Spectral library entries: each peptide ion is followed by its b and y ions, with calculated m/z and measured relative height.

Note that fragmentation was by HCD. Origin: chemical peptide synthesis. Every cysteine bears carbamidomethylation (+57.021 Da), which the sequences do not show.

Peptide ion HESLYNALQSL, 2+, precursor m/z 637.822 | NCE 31
110.071  18 <imm. H>; 132.102  25 <y1>; 219.134  43 <y2>
267.109  13 <b2>; 347.193  9 <y3>; 354.141  6 <b3>
372.669  9 <b6++>; 408.188  25 <b7++>; 467.225  16 <b4>
630.288  21 <b5>; 744.331  36 <b6>; 815.368  100 <b7>
928.452  42 <b8>; 1056.511  13 <b9>

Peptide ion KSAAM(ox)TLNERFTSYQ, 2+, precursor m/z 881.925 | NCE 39
147.076  100 <y1>; 216.134  21 <b2>; 287.171  18 <b3>
310.140  31 <y2>; 358.208  15 <b4>; 505.244  5 <b5>
579.283  4 <y9++>; 719.376  7 <b7>; 727.359  7 <b13++>
801.389  28 <y6>; 930.432  18 <y7>; 1044.474  29 <y8>
1157.559  45 <y9>; 1258.606  34 <y10>

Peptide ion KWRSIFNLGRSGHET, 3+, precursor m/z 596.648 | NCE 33
120.066  46 <y1>; 336.203  5 <b5++>; 386.167  3 <y3>
409.737  12 <b6++>; 428.717  3 <y8++>; 466.759  21 <b7++>
471.283  3 <b3>; 523.301  16 <b8++>; 530.221  2 <y5>
629.862  5 <b10++>; 671.399  5 <b5>; 673.378  4 <b11++>
701.889  36 <b12++>; 743.343  23 <y7>; 770.418  100 <b13++>
818.467  6 <b6>; 830.421  14 <y14++>; 834.940  6 <b14++>
856.427  7 <y8>; 970.470  9 <y9>; 1117.538  3 <y10>

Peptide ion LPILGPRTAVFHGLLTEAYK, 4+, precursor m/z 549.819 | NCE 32
147.113  25 <y1>; 211.144  26 <b2>; 310.176  12 <y2>
324.228  7 <b3>; 381.213  8 <y3>; 434.928  2 <b12+++>
453.935  7 <b13+++>; 491.629  3 <b14+++>; 510.256  5 <y4>
516.280  21 <y9++>; 568.314  4 <y15+++>; 583.358  2 <b11++>
587.321  19 <y16+++>; 589.814  6 <y10++>; 611.304  15 <y5>
625.016  62 <y17+++>; 639.348  2 <y11++>; 662.711  53 <y18+++>
680.398  14 <b13++>; 695.061  100 <y19+++>; 724.388  22 <y6>
725.390  10 <y13++>; 736.940  6 <b14++>; 837.472  8 <y7>
851.967  11 <y15++>; 880.478  8 <y16++>; 894.493  42 <y8>
908.528  2 <b17++>; 937.020  13 <y17++>; 993.562  3 <y18++>
1031.552  6 <y9>; 1178.620  3 <y10>

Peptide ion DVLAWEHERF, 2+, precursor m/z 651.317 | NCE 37
166.086  31 <y1>; 215.103  100 <b2>; 322.187  22 <y2>
328.187  40 <b3>; 399.224  10 <b4>; 451.230  14 <y3>
452.209  11 <y6++>; 487.728  10 <y7++>; 544.270  2 <y8++>
588.289  65 <y4>; 717.331  59 <y5>; 903.411  90 <y6>
974.448  97 <y7>; 1087.532  40 <y8>

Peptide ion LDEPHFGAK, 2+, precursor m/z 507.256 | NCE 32
147.113  12 <y1>; 218.150  4 <y2>; 229.118  86 <b2>
275.171  15 <y3>; 280.153  10 <y5++>; 328.679  30 <y6++>
358.161  10 <b3>; 393.201  3 <y7++>; 398.685  1 <b7++>
422.240  45 <y4>; 450.714  12 <y8++>; 455.214  1 <b4>
559.299  27 <y5>; 592.273  3 <b5>; 656.352  100 <y6>
739.341  1 <b6>; 785.394  18 <y7>; 796.362  2 <b7>
867.400  2 <b8>; 900.421  45 <y8>

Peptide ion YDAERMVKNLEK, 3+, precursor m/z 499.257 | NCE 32
147.113  16 <y1>; 276.155  8 <y2>; 279.098  15 <b2>
316.192  1 <y5++>; 318.143  1 <b5++>; 350.135  1 <b3>
365.727  1 <y6++>; 383.663  1 <b6++>; 389.239  5 <y3>
497.245  1 <b8++>; 503.282  8 <y4>; 509.297  5 <y8++>
554.266  3 <b9++>; 573.819  6 <y9++>; 609.337  65 <y10++>
610.808  1 <b10++>; 631.377  7 <y5>; 635.278  2 <b5>
666.851  100 <y11++>; 675.330  2 <b11++>; 730.446  1 <y6>
766.319  2 <b6>; 865.387  4 <b7>; 993.482  1 <b8>
1107.525  1 <b9>

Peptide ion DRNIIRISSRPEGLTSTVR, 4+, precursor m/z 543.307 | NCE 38
175.119  100 <y1>; 272.135  4 <b2>; 274.187  4 <y2>
375.235  8 <y3>; 384.727  14 <b6++>; 386.178  9 <b3>
404.570  8 <b10+++>; 462.267  25 <y4>; 479.936  11 <b12+++>
480.261  10 <y9++>; 499.262  25 <b4>; 528.301  14 <b9++>
536.637  6 <b14+++>; 557.988  8 <y15+++>; 558.312  9 <y10++>
563.315  28 <y5>; 570.320  9 <b15+++>; 595.683  9 <y16+++>
599.331  9 <b16+++>; 601.828  5 <y11++>; 606.352  7 <b10++>
612.346  12 <b5>; 633.013  17 <b17+++>; 633.697  34 <y17+++>
645.344  21 <y12++>; 666.036  11 <b18+++>; 676.399  7 <y6>
701.886  19 <y13++>; 733.420  16 <y7>; 862.463  5 <y8>
959.516  10 <y9>

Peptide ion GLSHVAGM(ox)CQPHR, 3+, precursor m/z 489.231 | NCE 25
171.113  10 <b2>; 175.119  18 <y1>; 205.119  14 <y3++>
258.145  2 <b3>; 312.178  5 <y2>; 349.164  7 <y5++>
385.187  9 <b8++>; 395.204  9 <b4>; 409.231  100 <y3>
422.681  4 <y6++>; 465.202  7 <b9++>; 486.711  28 <y8++>
494.272  13 <b5>; 529.231  11 <b10++>; 536.245  20 <y9++>
537.289  11 <y4>; 604.774  14 <y10++>; 622.331  9 <b7>
646.287  11 <b12++>; 648.290  36 <y11++>; 697.320  13 <y5>
769.366  14 <b8>; 929.397  4 <b9>; 1057.455  3 <b10>